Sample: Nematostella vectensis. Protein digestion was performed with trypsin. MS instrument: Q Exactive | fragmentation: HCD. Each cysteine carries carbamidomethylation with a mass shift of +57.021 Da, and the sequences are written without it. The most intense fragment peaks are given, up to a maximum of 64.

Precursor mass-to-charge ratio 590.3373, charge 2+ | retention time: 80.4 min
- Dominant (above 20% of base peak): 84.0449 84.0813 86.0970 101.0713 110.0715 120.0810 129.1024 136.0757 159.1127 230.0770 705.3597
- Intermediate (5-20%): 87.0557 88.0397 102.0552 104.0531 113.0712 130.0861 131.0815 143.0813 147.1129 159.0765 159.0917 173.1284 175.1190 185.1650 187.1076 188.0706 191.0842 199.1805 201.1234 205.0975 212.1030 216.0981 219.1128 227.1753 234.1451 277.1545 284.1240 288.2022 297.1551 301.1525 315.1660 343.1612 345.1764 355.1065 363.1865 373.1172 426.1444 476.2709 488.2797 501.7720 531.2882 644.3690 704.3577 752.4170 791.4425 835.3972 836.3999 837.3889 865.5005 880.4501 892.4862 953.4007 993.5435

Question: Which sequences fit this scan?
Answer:
1. VSQLYLLESK [99%]

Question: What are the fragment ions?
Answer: Imm-L/I 86.0970, Imm-Q 101.0713, Imm-Y 136.0757, y1-H2O+ 129.1024, Imm-E-H2O 84.0449, a2+ 159.1127, Imm-K-NH3 84.0813, y6+ 752.4170, b2+ 187.1076, y1+ 147.1129, y2+ 234.1451, y7+ 865.5005, y4+ 476.2709, b3+ 315.1660, y8-H2O++ 488.2797, b3-H2O+ 297.1551, Imm-E 102.0552, y1-NH3+ 130.0861, y3+ 363.1865, y3-H2O+ 345.1764
Another precursor seems to contribute: SAQTFLNEIR, 2+, precursor 589.81. Ions: b2+ 159.0765, y1+ 175.1190, y2+ 288.2022, y4+ 531.2882, y5+ 644.3690, y6+ 791.4425, y7+ 892.4862